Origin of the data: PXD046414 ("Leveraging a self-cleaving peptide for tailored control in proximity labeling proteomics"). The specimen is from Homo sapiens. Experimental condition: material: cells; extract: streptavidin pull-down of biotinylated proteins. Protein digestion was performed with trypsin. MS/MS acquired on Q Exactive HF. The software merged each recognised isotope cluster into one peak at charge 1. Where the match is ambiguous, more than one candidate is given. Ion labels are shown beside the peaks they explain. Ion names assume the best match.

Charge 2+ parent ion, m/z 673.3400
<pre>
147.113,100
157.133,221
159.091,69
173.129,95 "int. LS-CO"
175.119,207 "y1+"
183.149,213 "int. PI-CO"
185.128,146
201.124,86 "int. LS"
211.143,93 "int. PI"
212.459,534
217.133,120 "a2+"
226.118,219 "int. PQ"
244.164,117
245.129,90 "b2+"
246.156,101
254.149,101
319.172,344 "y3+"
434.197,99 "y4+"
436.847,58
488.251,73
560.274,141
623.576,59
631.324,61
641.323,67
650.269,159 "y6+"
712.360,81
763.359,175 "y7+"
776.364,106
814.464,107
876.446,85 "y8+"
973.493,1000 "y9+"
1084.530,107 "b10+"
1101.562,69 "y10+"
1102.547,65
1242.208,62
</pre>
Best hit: FPQPILSEDGSR (confident)
Mods: none
Chemical formula: C59H92N16O20
Error: -1.4 ppm
Share of listed intensity explained: 58%
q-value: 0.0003
Taxon: Homo sapiens
Cleavage: one end was not made by the enzyme
Residues whose order the peaks leave open: F1-P2, S7-E8